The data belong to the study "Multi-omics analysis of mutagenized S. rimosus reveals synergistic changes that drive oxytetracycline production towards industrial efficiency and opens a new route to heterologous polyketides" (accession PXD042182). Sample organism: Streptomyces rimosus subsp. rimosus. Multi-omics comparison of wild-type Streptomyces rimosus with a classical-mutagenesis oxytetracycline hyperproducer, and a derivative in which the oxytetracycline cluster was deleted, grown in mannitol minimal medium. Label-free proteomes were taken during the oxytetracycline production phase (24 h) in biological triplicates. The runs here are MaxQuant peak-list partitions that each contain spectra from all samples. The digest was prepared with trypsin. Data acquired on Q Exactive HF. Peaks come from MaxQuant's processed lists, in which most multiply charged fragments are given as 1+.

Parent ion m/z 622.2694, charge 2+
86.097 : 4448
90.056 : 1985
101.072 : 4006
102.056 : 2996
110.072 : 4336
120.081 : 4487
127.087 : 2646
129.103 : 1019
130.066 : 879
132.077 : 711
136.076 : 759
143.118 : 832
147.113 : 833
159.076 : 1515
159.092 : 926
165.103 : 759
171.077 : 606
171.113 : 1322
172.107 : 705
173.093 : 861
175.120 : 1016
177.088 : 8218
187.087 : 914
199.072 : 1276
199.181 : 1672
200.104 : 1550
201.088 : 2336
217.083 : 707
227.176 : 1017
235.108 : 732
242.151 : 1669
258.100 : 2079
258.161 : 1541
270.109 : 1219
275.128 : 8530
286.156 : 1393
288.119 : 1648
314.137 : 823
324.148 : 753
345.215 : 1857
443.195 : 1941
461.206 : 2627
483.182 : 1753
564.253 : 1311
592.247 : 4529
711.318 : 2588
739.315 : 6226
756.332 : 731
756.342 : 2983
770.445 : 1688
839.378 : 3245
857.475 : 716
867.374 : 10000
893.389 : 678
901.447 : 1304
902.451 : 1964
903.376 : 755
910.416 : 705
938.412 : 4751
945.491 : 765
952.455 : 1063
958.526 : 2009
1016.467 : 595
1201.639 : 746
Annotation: 90.056 is y1 +A, 177.088 is y2 +S, 275.128 is b2 +HH, 461.206 is b3 +W, 592.247 is b4 +M, 739.315 is b5 +F, 867.374 is b6 +Q, 938.412 is b7 +A, 159.076 is y2-H2O, 288.119 is y3-H2O, 443.195 is b3-H2O, 564.253 is a4, 711.318 is a5, 839.378 is a6, 910.416 is a7, 172.107 is internal QA-CO, 173.093 is internal AE-CO, 199.072 is internal ES-H2O, 200.104 is internal QA, 201.088 is internal AE, 217.083 is internal ES, 324.148 is internal HW, 101.072 is Q immonium, 102.056 is E immonium, 110.072 is H immonium, 120.081 is F immonium, 159.092 is W immonium
Candidate peptides: {"HHWMFQAESA": "near certain"}
Modified residues: none
Formula: C56H74N16O15S
Error: +0.2 ppm
Taxon: Streptomyces rimosus
Residues the ladder does not order: none